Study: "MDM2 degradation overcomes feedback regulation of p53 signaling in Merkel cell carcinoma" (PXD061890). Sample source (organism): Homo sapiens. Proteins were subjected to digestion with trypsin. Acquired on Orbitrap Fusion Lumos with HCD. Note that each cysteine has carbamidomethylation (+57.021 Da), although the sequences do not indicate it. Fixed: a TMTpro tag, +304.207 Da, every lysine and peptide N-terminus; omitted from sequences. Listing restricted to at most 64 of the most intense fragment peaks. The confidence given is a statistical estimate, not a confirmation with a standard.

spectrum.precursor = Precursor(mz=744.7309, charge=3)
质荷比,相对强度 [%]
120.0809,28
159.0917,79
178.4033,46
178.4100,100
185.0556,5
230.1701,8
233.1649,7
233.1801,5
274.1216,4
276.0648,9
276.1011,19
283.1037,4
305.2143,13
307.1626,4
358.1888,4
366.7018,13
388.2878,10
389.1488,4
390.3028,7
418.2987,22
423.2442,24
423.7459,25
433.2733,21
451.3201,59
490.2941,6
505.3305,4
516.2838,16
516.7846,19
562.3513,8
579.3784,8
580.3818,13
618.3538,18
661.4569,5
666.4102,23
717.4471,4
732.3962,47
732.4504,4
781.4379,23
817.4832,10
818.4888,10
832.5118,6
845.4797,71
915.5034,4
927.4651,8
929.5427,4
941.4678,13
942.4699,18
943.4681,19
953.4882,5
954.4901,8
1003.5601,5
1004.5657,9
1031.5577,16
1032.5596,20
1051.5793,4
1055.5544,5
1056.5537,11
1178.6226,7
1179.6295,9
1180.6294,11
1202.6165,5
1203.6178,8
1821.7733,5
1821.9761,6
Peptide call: QGQNLWFLCDSQK 0.99
PTMs: only the fixed ones
Chemical formula: C87[13C]14H156N22[15N]4O28S
Intensity explained: 52%
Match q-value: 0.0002
Protein match: Tyrosine-protein kinase BAZ1B (BAZ1B, Q9UIG0)
Precursor neutral mass: 2231.171 Da
Order not shown by the fragments: none
Matched peaks:
imm(W) 159.09
b5 845.48
y1 451.32
b4 732.40
imm(F) 120.08
y3 666.41
y4 781.44
b1 433.27
b6 isotope 1032.56
b3 618.35
b6 1031.56
y5 941.47
cleaved tag 305.21
b7 2nd isotope 1180.63
a5 isotope 818.49
a5 817.48
b7 isotope 1179.63
internal CD 276.06
y2 579.38
y2-NH3 562.35
b7 1178.62
b2 490.29
a6 1003.56
internal LCD 389.15
internal LC 274.12